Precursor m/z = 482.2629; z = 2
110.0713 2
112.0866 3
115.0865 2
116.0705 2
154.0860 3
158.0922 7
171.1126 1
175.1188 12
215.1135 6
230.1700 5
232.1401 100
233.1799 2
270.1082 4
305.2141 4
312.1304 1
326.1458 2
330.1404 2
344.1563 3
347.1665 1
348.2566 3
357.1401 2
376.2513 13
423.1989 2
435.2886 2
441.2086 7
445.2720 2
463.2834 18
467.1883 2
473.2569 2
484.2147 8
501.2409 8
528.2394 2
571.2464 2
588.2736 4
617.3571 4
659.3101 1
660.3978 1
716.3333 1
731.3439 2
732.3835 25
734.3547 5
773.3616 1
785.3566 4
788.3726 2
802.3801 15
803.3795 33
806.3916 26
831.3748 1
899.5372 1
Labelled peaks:
  112.0866 imm(R-NH3)
  158.0922 y1-NH3
  175.1188 y1
  215.1135 y2-NH3
  232.1401 y2
  270.1082 int. PGD
  305.2141 whole tag
  330.1404 y3-NH3
  347.1665 y3
  348.2566 a1
  357.1401 int. SPGD
  376.2513 b1
  435.2886 a2
  445.2720 b2-H2O
  463.2834 b2
  473.2569 prec-H2O 2+
  484.2147 y5-NH3
  501.2409 y5
  571.2464 y6-NH3
  588.2736 y6
  617.3571 b4
  732.3835 b5
ID: [TMTpro]-ASPGDGR (confidence 0.98)
Mass error: +0.7 ppm
Bonds covered: 5 of 6
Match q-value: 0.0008
From protein: DnaJ homolog subfamily C member 30, mitochondrial (Dnajc30, P59041)
Location: 146-152
Taxon: Mus musculus
Neutral mass: 962.511 Da
Residues the ladder does not order: P3-G4

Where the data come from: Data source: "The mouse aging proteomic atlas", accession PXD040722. Sample species: Mus musculus. Recorded for this sample: strain: C57BL/6J; genotype: wild type; mixed in run: ages 6, 15, 24 and 30 months. The peptides result from digestion with trypsin. MS used: Orbitrap Fusion Lumos.